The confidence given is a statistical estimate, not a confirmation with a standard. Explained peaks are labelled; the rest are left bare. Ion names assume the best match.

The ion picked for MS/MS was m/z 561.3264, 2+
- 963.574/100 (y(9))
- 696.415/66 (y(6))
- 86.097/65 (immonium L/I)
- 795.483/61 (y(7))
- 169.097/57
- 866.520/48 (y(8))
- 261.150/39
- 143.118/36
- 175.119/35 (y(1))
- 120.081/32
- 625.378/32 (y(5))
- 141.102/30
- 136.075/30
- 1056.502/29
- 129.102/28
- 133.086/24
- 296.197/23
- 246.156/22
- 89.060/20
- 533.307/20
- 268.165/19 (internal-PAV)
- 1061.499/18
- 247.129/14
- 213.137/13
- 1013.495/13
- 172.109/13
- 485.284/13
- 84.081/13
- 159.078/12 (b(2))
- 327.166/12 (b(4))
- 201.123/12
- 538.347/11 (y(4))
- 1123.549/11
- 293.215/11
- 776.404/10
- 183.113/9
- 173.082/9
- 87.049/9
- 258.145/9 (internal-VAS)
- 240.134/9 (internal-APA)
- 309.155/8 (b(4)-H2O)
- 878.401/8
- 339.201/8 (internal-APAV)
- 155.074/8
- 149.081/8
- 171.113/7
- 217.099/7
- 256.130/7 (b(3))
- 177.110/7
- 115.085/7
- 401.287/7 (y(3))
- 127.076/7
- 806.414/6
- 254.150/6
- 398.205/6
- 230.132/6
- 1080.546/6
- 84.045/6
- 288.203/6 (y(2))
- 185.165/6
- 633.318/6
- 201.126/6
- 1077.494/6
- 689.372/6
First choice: SAPAVASHLLR [99%]
Modifications: none
Precursor error: +2.6 ppm
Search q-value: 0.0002
Neutral mass: 1120.638 Da
Order not fixed by the main ion series: S1-A2

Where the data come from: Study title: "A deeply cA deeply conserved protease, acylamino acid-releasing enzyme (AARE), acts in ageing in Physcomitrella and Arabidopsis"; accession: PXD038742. Conditions of this sample: organism: Physcomitrella patens. The protein sample was treated with trypsin for digestion. Which instrument? Q Exactive.